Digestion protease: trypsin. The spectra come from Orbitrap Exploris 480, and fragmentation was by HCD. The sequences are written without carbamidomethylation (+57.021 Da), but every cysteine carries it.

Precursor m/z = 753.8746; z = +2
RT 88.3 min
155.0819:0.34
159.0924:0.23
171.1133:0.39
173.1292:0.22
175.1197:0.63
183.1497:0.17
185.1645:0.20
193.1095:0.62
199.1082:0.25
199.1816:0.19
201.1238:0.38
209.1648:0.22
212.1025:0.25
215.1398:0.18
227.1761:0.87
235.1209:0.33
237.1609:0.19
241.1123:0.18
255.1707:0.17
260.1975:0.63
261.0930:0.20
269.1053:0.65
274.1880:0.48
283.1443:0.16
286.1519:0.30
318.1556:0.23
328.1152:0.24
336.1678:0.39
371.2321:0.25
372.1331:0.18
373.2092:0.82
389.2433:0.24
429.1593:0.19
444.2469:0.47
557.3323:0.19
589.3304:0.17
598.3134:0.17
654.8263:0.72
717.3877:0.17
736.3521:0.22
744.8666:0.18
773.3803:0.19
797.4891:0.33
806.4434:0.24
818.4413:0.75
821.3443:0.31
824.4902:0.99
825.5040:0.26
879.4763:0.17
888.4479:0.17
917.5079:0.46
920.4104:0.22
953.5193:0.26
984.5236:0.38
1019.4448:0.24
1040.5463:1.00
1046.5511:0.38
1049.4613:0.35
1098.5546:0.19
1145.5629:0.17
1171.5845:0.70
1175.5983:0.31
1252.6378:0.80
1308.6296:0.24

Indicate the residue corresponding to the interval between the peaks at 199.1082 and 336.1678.
The gap is 137.0596, which matches histidine (H), residue mass 137.0589.

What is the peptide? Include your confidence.
TPHMSFGFNVELK (confident)

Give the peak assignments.
171.11  a(2)
199.11  b(2)
260.20  y(2)
318.16  b(3)-H2O
336.17  b(3)
371.23  y(3)-H2O
389.24  y(3)
654.83  y(11)^2+
744.87  precursor-H2O^2+
806.44  y(7)
953.52  y(8)
1019.44  b(9)
1040.55  y(9)
1171.58  y(10)

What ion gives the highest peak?
The peak at m/z 1040.5463 is assigned to y(9), which represents the last 9 residues (SFGFNVELK), charge 1+.

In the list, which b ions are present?
b2, b3 and b9.